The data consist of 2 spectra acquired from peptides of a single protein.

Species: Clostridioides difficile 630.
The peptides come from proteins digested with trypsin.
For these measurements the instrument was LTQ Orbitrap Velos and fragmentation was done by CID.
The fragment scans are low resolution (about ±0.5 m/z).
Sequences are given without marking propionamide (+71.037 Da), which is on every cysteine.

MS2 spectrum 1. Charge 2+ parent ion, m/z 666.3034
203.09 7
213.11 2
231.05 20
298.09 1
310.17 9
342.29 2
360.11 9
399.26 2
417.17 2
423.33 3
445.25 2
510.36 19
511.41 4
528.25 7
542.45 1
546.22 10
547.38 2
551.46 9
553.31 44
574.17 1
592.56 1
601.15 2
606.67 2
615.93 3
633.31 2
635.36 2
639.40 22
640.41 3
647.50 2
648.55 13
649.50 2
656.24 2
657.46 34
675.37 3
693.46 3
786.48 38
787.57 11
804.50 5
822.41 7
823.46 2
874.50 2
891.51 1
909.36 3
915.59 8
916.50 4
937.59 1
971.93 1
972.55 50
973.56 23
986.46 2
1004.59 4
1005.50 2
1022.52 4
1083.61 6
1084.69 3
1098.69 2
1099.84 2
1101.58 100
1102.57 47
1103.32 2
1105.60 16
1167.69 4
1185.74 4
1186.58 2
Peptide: TEEGEFESIYK - very high, 99%
Fragment assignments:
310.17: y2+
423.33: y3+
510.36: y4+
639.40: y5+
786.48: y6+
915.59: y7+
972.55: y8+
1101.58: y9+
551.46: y9++
615.93: y10++
231.05: b2+
360.11: b3+
417.17: b4+
546.22: b5+
693.46: b6+
822.41: b7+
909.36: b8+
1022.52: b9+
1185.74: b10+
1083.61: y9-H2O+
342.29: b3-H2O+
528.25: b5-H2O+
675.37: b6-H2O+
804.50: b7-H2O+
1004.59: b9-H2O+
1167.69: b10-H2O+
203.09: a2+
657.46: precursor-H2O++
511.41: y4+ iso1
547.38: b5+ iso1
640.41: y5+ iso1
787.57: y6+ iso1
823.46: b7+ iso1
916.50: y7+ iso1
973.56: y8+ iso1
1005.50: b9-H2O+ iso1
1084.69: y9-H2O+ iso1
1102.57: y9+ iso1
1186.58: b10+ iso1

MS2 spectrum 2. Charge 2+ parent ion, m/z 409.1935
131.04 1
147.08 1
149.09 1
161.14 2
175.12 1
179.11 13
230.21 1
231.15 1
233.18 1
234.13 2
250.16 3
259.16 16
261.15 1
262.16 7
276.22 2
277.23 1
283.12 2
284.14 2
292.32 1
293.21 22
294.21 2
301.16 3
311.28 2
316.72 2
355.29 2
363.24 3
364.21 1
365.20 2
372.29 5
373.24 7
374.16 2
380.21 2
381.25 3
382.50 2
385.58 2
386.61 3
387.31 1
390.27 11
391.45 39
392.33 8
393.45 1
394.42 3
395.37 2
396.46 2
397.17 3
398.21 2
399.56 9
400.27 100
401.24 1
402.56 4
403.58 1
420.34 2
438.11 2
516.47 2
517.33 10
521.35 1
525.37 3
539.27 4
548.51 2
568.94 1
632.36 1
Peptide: QGDPGTSR - very high, 99%
Fragment assignments:
262.16: y2+
363.24: y3+
420.34: y4+
517.33: y5+
259.16: y5++
301.16: b3+
284.14: b3-NH3+
381.25: b4-NH3+
539.27: b6-NH3+
400.27: precursor-H2O++

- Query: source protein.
  Protein translocase subunit SecA 2 (secA2, Q183M9).

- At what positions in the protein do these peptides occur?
  TEEGEFESIYK (375-385), QGDPGTSR (535-542).

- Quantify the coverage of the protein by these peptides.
  2% of the protein: 19 of 781 residues.